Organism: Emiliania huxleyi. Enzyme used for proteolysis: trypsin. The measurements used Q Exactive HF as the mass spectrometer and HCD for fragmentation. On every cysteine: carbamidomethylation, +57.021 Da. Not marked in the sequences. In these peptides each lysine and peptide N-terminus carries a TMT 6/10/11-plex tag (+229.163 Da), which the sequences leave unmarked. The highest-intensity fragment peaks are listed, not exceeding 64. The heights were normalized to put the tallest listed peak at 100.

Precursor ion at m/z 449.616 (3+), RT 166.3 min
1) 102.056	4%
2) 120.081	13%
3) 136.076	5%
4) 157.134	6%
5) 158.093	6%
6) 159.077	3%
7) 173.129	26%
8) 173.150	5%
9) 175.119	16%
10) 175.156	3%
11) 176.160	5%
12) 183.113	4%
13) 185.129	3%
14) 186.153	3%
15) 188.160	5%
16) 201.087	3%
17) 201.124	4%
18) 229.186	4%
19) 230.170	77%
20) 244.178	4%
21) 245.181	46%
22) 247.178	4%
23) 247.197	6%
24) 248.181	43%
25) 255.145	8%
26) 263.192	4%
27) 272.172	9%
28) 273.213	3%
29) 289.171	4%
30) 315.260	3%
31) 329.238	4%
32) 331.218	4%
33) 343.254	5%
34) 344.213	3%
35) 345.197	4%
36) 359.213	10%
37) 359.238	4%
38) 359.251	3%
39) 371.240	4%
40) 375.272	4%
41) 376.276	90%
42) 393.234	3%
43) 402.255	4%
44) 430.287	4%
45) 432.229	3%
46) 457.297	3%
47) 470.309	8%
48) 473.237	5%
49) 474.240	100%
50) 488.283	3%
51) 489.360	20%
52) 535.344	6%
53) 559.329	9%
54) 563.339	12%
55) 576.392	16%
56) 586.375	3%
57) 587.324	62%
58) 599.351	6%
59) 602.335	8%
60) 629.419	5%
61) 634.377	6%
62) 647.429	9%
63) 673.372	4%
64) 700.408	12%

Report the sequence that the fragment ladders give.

Precursor: m/z 449.616; charge: 3+; neutral mass: 1345.826 Da.

y ladder as read from the C-terminus, with water plus a proton (19.018) as the base:
y1 376.276: +357.258 = K(+229.16)
y2 489.360: +113.084 = L/I
y3 576.392: +87.032 = S
y4 647.429: +71.037 = A
Last y -> MH+ (whole peptide): 699.40 = a gap (residues unknown)

b-ion ladder, read starting at the N-terminus, from a single proton (1.007):
b1 359.213: +358.206 = E with the terminal +229.16
b2 474.240: +115.027 = D
b3 587.324: +113.084 = L/I
b4 700.408: +113.084 = L/I

The sequence assigned to this spectrum is EDLIASLK, and its computed mass is 1345.822 Da. These steps cannot tell L from I.

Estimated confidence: almost certain
Labelled peaks: 474.240 -> b2 | 376.276 -> y1 | 230.170 -> cleaved tag | 587.324 -> b3 | 245.181 -> y2++ | 173.129 -> SL-CO internal | 489.360 -> y2 | 576.392 -> y3 | 700.408 -> b4 | 359.213 -> b1 | 647.429 -> y4 | 559.329 -> a3 | 157.134 -> IA-CO internal | 629.419 -> y4-H2O | 183.113 -> SL-H2O internal | 331.218 -> a1 | 102.056 -> Imm-E | 201.124 -> SL internal | 359.251 -> y1-NH3 | 159.077 -> AS internal | 185.129 -> IA internal
Likely also present: DSLGALAEAIR/3 at m/z 448.93, with 175.119 -> y1 | 359.238 -> y3 | 432.229 -> b2 | 488.283 -> y4 | 602.335 -> b4 | 673.372 -> b5